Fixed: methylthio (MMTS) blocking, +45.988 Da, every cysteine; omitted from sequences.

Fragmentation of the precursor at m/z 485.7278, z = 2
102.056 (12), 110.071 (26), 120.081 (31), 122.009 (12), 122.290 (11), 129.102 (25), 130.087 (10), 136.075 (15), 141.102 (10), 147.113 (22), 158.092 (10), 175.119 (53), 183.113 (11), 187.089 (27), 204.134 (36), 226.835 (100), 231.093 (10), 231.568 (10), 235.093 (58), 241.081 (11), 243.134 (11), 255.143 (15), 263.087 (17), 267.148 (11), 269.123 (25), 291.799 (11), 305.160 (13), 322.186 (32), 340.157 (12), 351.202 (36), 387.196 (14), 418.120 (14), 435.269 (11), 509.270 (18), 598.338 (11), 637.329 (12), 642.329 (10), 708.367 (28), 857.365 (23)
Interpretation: ICAGASAFGK - 0.99
Formula: C41H67N11O12S2; Calculated monoisotopic mass: 969.4412 Da; Mass error: -0.2 ppm; Intensity explained: 40%; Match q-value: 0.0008; Species: Homo sapiens; Measured neutral mass: 969.441 Da; Cleavage: one end was not made by the enzyme
Peak labels:
y1	147.113
y2	204.134
y3	351.202
y5	509.270
y5++	255.143
y7	637.329
y8	708.367
y9	857.365
b2	263.087
y1-H2O	129.102
y1-NH3	130.087
a2	235.093
immonium F	120.081

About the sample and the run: Organism: Homo sapiens. Sample conditions: strain: HEK293T; material: whole-cell lysate; extract: none (whole-cell digest); pool: Control-PEROXO and HA-PEROXO cells combined, high pH fractionated. Proteins were digested with trypsin. Recorded on Q Exactive HF-X.